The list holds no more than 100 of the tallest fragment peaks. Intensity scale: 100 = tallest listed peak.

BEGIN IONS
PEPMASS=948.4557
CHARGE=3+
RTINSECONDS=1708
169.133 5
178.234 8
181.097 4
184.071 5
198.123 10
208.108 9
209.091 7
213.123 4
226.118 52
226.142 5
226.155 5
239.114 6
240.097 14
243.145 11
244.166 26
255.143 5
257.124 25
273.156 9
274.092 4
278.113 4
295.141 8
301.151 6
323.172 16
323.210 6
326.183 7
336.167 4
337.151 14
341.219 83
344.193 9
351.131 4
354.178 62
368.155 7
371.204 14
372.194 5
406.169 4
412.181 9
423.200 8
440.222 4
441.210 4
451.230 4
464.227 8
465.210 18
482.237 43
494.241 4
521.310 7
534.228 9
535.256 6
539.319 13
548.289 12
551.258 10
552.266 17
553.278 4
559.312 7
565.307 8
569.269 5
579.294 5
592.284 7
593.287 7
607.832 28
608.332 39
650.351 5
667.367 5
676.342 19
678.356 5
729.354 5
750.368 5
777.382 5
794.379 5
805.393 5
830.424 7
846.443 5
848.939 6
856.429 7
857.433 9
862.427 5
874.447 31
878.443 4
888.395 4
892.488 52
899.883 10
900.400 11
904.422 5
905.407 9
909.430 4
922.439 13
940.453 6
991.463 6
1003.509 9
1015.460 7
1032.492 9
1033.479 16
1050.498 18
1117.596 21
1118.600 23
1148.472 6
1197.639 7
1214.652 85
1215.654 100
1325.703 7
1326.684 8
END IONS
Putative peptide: GSGVAQS[Phospho]PQQQPQQQPPQPQQPTPPK, 0.95
Formula: C118H188N37O43P
Precursor error: +1.9 ppm
Bond coverage: 8 of 25
Protein match: Phosphofurin acidic cluster sorting protein 1 (Pacs1, Q8K212)
Position in protein: 22-47
Organism: Mus musculus
Precursor neutral mass: 2842.345 Da
Residues whose order the peaks leave open: G1-V4, A5-Q11, P12-Q15, P17-Q18, P19-Q21, P22-T23, P25-K26
What each peak is: 184.071 -> b3-H2O; 213.123 -> y4-NH3^2+; 226.155 -> y2-H2O; 244.166 -> y2; 273.156 -> a4; 301.151 -> b4; 323.172 -> internal QPP; 323.210 -> y3-H2O; 341.219 -> y3; 354.178 -> b5-H2O; 451.230 -> internal QQPP; 482.237 -> b6-H2O; 521.310 -> y5-H2O; 539.319 -> y5; 559.312 -> y10^2+; 569.269 -> b7-H3PO4; 607.832 -> y11^2+; 608.332 -> y11^2+ 13C; 650.351 -> y6-NH3; 676.342 -> internal PQQQPP; 794.379 -> b9-H3PO4; 892.488 -> y8; 922.439 -> b10-H3PO4; 1003.509 -> y9-NH3; 1050.498 -> b11-H3PO4; 1117.596 -> y10; 1118.600 -> y10 13C; 1148.472 -> b11; 1197.639 -> y11-NH3; 1214.652 -> y11; 1215.654 -> y11 13C; 1325.703 -> y12-NH3

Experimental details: Taxonomy: Mus musculus. Cortex homogenized in ammonium bicarbonate with inhibitors, acetone precipitated, reduced/alkylated (iodoethanol), barocycler trypsin digestion, C18 desalting, PolyMAC phosphopeptide enrichment; nanoLC C18 160-min gradient, Orbitrap Fusion Lumos DDA HCD. Sample details: strain: C57; material: sensorimotor cortex homogenate; treatment: monomeric alpha-synuclein (control); time: 3 months post-injection; extract: phosphopeptide enrichment (PolyMAC). The enzyme used for digestion was trypsin. Instrument = Orbitrap Fusion Lumos; fragmentation = HCD.